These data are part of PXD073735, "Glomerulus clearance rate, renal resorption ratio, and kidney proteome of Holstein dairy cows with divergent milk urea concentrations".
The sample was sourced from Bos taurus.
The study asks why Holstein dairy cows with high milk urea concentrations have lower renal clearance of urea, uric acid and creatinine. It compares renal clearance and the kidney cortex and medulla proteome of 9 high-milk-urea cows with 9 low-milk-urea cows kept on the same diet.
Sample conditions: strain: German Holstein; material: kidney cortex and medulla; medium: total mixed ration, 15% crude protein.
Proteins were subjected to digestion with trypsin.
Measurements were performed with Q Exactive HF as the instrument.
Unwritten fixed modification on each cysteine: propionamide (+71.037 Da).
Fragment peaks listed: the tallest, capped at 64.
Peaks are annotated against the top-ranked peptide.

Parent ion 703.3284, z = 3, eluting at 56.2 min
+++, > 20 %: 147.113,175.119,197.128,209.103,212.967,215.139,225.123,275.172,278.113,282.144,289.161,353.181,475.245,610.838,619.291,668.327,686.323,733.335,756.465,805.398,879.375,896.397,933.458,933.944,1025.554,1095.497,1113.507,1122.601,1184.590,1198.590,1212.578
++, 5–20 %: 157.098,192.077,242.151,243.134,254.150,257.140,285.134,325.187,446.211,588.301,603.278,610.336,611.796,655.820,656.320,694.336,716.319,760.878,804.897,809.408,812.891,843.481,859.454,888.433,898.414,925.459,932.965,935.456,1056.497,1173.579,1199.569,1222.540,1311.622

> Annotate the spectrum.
[(175.119, "y1 +R"), (289.161, "y3 +GG"), (475.245, "y4 +W"), (619.291, "y6 +GS"), (733.335, "y7 +N"), (896.397, "y8 +Y"), (243.134, "b2 +EL"), (1056.497, "b9"), (1113.507, "b10 +G"), (1212.578, "b11 +V"), (716.319, "y7-NH3"), (879.375, "y8-NH3"), (225.123, "b2-H2O"), (282.144, "b3-H2O"), (809.408, "b7-H2O"), (1095.497, "b10-H2O"), (215.139, "a2"), (1184.590, "a11"), (157.098, "int. GV"), (278.113, "int. YN")]

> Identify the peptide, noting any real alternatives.
ELGLREENDGVYNGSWGGR (prob. 99%)

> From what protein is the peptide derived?
Alpha-aminoadipic semialdehyde dehydrogenase (ALDH7A1, Q2KJC9), residues 44 to 62.